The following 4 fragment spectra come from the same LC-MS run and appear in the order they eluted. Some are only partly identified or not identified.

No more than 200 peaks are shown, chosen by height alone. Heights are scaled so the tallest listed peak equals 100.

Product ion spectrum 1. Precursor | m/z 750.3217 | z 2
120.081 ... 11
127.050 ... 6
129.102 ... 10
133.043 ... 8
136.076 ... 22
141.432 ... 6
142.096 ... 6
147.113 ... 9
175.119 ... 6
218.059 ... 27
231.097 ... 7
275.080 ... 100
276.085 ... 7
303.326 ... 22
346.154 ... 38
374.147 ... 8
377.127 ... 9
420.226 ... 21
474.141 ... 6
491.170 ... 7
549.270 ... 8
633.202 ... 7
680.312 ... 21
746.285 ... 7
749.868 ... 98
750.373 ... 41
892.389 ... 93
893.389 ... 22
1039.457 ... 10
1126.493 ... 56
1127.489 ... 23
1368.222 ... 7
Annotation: none made
Assignment: unknown
Neutral mass: 1498.629 Da

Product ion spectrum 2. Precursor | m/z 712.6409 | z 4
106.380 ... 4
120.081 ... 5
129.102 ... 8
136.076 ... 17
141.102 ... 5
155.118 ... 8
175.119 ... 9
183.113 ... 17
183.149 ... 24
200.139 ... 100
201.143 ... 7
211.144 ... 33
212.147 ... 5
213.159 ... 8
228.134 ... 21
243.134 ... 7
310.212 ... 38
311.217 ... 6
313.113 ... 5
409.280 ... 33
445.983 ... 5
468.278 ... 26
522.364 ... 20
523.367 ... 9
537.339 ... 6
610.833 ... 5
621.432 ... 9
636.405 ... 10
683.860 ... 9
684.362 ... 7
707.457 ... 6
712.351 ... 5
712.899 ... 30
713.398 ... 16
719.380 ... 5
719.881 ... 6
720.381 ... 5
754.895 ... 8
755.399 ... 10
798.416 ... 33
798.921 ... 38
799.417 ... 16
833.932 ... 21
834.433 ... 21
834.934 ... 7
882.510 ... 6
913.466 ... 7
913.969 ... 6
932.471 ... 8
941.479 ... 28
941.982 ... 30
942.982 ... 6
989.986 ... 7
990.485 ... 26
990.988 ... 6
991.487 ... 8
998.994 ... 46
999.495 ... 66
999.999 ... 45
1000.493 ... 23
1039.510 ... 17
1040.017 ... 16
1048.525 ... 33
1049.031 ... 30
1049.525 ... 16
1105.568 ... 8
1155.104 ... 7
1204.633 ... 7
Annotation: none made
Assignment: not identified
Neutral mass: 2846.534 Da

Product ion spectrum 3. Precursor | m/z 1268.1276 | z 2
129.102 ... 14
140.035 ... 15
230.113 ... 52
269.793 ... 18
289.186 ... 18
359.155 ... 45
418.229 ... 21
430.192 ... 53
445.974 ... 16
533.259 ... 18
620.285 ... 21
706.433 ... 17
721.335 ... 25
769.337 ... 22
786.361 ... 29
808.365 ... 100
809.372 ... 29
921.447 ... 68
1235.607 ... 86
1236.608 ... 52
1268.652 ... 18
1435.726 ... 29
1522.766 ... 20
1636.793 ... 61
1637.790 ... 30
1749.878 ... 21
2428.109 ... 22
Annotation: none made
Assignment: not identified
Neutral mass: 2534.241 Da

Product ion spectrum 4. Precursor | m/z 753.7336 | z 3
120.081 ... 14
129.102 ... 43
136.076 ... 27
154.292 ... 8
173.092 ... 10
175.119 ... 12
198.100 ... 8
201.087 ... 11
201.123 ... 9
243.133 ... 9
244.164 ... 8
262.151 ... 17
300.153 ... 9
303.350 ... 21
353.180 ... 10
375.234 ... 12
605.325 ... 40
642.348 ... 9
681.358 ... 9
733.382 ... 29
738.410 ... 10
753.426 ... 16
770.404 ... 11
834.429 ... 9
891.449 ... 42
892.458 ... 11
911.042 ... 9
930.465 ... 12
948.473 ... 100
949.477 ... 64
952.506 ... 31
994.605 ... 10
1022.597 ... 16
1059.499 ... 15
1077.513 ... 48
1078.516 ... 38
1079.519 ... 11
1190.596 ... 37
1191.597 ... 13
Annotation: none made
Assignment: unidentified
Neutral mass: 2258.179 Da

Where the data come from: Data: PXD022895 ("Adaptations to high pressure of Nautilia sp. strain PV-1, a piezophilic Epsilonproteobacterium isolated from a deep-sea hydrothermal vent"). This one is from Nautilia sp. PV-1. Sample details: strain: PV-1; material: cells; genome: NZ_CP026530. The enzyme used for digestion was trypsin. MS used: Q Exactive HF.